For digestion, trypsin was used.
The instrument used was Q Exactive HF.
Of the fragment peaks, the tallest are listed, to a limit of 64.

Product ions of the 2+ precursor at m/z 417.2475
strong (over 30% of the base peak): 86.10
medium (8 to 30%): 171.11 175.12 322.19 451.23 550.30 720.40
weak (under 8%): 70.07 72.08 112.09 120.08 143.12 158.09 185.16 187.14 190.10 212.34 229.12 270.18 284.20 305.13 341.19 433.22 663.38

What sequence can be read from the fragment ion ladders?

Charge 2+ and m/z 417.2475 put the neutral mass of the precursor at 832.480 Da.

Beginning at water plus a proton (19.018), read the y ions from the C-terminus:
y1 175.12: +156.10 = R
y2 322.19: +147.07 = F
y3 451.23: +129.04 = E
y4 550.30: +99.07 = V
y5 663.38: +113.08 = L/I
y6 720.40: +57.02 = G
Taking the last y ion from MH+ leaves 113.09 = L/I

Series: b; read from: N-terminus; start: a proton (1.007):
b2 171.11: +170.10 = a gap, perhaps A + V, or G + L/I
b3 284.20: +113.09 = L/I

The peptide LGLVEFR is the match, with a theoretical mass of 832.481 Da. Telling L from I takes more than these masses.

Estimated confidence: 0.99
Fragment assignments: {"72.08": "Imm-V", "86.10": "Imm-L/I", "112.09": "Imm-R-NH3", "120.08": "Imm-F", "143.12": "a2", "158.09": "y1-NH3", "171.11": "b2", "175.12": "y1", "229.12": "internal VE", "270.18": "internal GLV", "284.20": "b3", "322.19": "y2", "433.22": "y3-H2O", "451.23": "y3", "550.30": "y4", "663.38": "y5", "720.40": "y6"}